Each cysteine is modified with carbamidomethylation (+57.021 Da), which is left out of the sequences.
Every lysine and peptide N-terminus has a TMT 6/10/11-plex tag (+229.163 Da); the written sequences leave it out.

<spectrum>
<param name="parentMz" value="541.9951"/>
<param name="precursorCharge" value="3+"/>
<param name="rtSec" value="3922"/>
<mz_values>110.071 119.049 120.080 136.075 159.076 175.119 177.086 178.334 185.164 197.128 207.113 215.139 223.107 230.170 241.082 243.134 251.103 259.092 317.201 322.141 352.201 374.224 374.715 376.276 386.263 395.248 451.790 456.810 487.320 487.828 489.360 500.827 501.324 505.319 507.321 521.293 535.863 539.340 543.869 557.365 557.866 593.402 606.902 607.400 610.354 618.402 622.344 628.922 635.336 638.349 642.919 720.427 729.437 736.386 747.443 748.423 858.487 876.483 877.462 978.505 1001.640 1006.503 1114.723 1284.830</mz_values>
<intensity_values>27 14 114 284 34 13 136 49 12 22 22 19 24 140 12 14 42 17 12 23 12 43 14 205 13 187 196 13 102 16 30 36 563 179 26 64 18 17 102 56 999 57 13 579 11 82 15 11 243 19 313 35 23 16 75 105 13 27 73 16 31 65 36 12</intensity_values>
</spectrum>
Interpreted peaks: [(177.086, "y2 +SA"), (317.201, "b1 +S"), (395.248, "b3^2 +KD"), (451.790, "b4^2 +I"), (1001.640, "b5 +V"), (501.324, "b5^2"), (1114.723, "b6 +L"), (557.866, "b6^2"), (607.400, "b7^2 +V"), (1284.830, "b8 +A"), (642.919, "b8^2"), (159.076, "y2-18"), (322.141, "y3-18"), (223.107, "int(YS-28)"), (251.103, "int(YS)"), (136.075, "imm Y"), (230.170, "intact tag")]
Match: SKDIVLVAYSA
Confidence: very high
Elemental formula: C69[13C]8H128N14[15N]2O21
Error: -0.9 ppm
Matched intensity: 62%
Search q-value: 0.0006
Precursor neutral mass: 1622.963 Da
Termini: one end was not made by the enzyme
Residues whose order the peaks leave open: K2-D3, S10-A11

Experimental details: Species sampled: Homo sapiens. The sample: material: cultured cells. For digestion, trypsin was used. Acquisition details: instrument Orbitrap Fusion Lumos, fragmentation HCD.